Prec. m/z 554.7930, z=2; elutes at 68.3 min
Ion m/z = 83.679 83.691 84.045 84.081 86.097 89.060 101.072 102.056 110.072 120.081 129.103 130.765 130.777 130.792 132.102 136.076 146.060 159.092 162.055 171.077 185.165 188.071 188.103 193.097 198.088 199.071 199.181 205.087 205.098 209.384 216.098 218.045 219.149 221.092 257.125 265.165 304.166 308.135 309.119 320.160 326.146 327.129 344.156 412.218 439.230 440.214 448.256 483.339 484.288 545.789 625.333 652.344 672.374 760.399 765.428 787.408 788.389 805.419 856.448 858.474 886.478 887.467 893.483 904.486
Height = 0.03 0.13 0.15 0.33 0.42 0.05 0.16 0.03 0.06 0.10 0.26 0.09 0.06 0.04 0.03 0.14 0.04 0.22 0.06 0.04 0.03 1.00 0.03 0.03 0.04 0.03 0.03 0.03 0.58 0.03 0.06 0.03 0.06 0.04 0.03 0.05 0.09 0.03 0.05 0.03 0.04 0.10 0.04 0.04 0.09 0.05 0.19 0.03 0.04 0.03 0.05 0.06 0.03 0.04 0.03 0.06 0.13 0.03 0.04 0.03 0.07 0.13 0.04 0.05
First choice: QSQIKGYVW
Assignment confidence: high, 99%
PTMs: none; Chemical formula: C52H77N13O14; Calculated monoisotopic mass: 1107.5713 Da; Error: +0.1 ppm; Matched intensity: 57%; Backbone bonds with an ion: 5 of 8; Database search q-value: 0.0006; Protein match: Gamma-secretase subunit PEN-2 (PSENEN, Q9NZ42); Species: Homo sapiens; Order not fixed by the main ion series: Q1-S2, K5-Y7
Annotation: 205.098 [y1] | 304.166 [y2] | 652.344 [y5] | 765.428 [y6] | 893.483 [y7] | 216.098 [b2] | 344.156 [b3] | 805.419 [b7] | 904.486 [b8] | 198.088 [b2-H2O] | 199.071 [b2-NH3] | 326.146 [b3-H2O] | 327.129 [b3-NH3] | 439.230 [b4-H2O] | 440.214 [b4-NH3] | 625.333 [b6-NH3] | 787.408 [b7-H2O] | 788.389 [b7-NH3] | 886.478 [b8-H2O] | 887.467 [b8-NH3] | 101.072 [a1] | 188.103 [a2] | 545.789 [precursor-H2O²⁺] | 193.097 [int(GY-CO)] | 221.092 [int(GY)] | 320.160 [int(GYV)] | 448.256 [int(KGYV)] | 84.045 [immonium Q-NH3] | 84.081 [immonium K-NH3] | 86.097 [immonium L/I] | 136.076 [immonium Y] | 159.092 [immonium W]

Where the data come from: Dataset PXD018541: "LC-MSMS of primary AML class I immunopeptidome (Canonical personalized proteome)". The sample originates from Homo sapiens. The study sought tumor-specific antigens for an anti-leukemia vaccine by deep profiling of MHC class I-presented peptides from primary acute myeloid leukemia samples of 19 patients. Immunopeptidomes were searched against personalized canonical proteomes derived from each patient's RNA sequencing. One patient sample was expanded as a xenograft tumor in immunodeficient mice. Recorded for this sample: material: leukemic blasts; clinical group: acute myeloid leukemia; extract: MHC class I peptides. There was no protease digestion in this experiment. Source instrument: Q Exactive HF.